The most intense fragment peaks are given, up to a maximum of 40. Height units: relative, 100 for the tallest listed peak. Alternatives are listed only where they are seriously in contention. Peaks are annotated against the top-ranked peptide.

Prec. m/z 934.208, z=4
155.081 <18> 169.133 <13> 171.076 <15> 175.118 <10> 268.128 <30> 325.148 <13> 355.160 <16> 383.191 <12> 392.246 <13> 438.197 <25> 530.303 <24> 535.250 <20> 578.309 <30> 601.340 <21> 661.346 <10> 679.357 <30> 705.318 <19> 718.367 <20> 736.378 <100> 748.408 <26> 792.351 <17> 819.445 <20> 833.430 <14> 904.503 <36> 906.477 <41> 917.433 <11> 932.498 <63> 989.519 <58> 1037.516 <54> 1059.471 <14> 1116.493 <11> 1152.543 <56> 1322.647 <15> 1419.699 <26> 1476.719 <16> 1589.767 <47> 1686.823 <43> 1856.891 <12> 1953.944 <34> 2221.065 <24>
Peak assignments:
175.118  y1
530.303  y5
601.340  y6
748.408  y7
819.445  y8
906.477  y9
1037.516  y10
1152.543  y11
1322.647  y13
1419.699  y14
1476.719  y15
1589.767  y16
1686.823  y17
1856.891  y19
1953.944  y20
2221.065  y23
392.246  b1
578.309  b3
679.357  b4
736.378  b5
833.430  b6
932.498  b7
989.519  b8
661.346  b4-18
718.367  b5-18
904.503  a7
155.081  int GP
171.076  int P(ox)G
268.128  int GPP(ox)
325.148  int GPP(ox)G
355.160  int PP(ox)GS
383.191  int PGID
438.197  int P(ox)GPP(ox)G
535.250  int P(ox)GPP(ox)GP
Best hit: (tmtpro)-SGETGPVGPP(ox)GSP(ox)GPP(ox)GPP(ox)GPP(ox)GPGIDMSAFAGLGQR 60%
Measured neutral mass: 3732.803 Da

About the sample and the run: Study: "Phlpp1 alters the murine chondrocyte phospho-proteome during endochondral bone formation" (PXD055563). Taxonomy: Mus musculus. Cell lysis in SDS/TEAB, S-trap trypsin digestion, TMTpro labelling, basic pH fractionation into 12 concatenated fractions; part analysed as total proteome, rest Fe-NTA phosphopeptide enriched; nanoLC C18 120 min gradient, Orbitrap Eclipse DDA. The peptides result from digestion with trypsin.